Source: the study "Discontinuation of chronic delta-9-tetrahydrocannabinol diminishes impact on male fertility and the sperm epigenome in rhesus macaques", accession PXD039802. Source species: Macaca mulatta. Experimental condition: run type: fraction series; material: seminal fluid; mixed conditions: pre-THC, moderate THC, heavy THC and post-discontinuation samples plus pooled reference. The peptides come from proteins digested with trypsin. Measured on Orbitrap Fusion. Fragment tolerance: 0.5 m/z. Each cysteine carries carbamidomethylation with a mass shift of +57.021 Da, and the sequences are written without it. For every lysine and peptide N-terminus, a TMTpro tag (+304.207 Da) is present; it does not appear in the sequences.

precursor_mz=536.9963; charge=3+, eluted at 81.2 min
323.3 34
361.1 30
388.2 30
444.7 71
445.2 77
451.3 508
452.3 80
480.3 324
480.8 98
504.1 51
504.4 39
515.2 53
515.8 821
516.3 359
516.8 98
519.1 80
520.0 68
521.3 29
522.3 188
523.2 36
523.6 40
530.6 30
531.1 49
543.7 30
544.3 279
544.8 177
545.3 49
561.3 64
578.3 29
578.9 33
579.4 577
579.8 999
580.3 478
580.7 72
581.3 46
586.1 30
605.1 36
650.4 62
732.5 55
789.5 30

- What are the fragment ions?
  y1 = 451.3 | y2 = 522.3 | y3 = 579.4 | y4 = 650.4 | b4 = 789.5 | b5 2+ = 444.7 | b6 2+ = 480.3 | b7 2+ = 515.8 | b8 2+ = 544.3 | b9 2+ = 579.8 | y3-H2O = 561.3 | y1 iso1 = 452.3 | y2 iso1 = 523.2

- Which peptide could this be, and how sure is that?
  LNWAVAAGAK
Chance of being right: 99%
Not ruled out: none in contention

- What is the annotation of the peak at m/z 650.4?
  The peak at m/z 650.4 is assigned to y4, which represents the last 4 residues (AGAK), charge 1+.